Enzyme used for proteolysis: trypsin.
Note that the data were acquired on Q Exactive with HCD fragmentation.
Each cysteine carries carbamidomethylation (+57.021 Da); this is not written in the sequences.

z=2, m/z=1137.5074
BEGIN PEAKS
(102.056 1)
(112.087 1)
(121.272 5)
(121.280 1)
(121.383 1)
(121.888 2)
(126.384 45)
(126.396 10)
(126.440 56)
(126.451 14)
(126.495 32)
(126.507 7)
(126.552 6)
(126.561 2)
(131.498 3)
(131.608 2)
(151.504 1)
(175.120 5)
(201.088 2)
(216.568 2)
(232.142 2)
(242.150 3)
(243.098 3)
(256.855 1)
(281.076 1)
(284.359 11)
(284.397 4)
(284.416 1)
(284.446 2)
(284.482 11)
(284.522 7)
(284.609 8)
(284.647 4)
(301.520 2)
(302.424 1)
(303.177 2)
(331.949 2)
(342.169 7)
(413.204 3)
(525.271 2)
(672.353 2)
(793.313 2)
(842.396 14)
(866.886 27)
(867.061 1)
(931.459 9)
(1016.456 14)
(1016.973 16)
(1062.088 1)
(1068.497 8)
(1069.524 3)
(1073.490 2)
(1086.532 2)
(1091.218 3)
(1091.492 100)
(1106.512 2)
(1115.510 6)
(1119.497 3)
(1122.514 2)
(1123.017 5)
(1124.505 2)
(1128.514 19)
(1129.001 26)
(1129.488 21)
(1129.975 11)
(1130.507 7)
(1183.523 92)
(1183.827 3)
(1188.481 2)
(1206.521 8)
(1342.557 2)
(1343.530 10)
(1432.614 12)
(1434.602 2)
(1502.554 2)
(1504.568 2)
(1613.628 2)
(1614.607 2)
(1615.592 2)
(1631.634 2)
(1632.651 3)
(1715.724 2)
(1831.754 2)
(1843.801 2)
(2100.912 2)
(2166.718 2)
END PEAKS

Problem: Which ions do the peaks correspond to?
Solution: 175.120 [y1 +R], 232.142 [y2 +G], 303.177 [y3 +A], 931.459 [y10], 1091.492 [y11 +C], 1206.521 [y12 +D], 1432.614 [y14 +PE], 866.886 [y17++ +GSR], 1016.456 [y20++ +VAE], 243.098 [b2 +(+42.01)-AE], 342.169 [b3 +V], 413.204 [b4 +A], 842.396 [b8], 1068.497 [b10 +PE], 1183.523 [b11 +D], 1843.801 [b18], 1073.490 [y11-H2O], 1715.724 [y17-NH3], 1128.514 [precursor-H2O++], 1129.001 [precursor-NH3++], 201.088 [int(AE)], 102.056 [Imm-E], 112.087 [Imm-R-NH3]

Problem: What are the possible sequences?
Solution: (+42.01)-AEVAEGSRPEDCPGTSSAQAGR (secure, 99%)

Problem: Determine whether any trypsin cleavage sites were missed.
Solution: There are none.

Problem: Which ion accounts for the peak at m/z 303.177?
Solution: It is y3 at m/z 303.177: the last 3 residues (AGR), charge 1+.

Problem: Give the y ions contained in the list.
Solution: y1, y2, y3, y10, y11, y12, y14, y17 and y20.

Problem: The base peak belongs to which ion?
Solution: Peak m/z 1091.492 -> y11: the last 11 residues (CPGTSSAQAGR), charge 1+.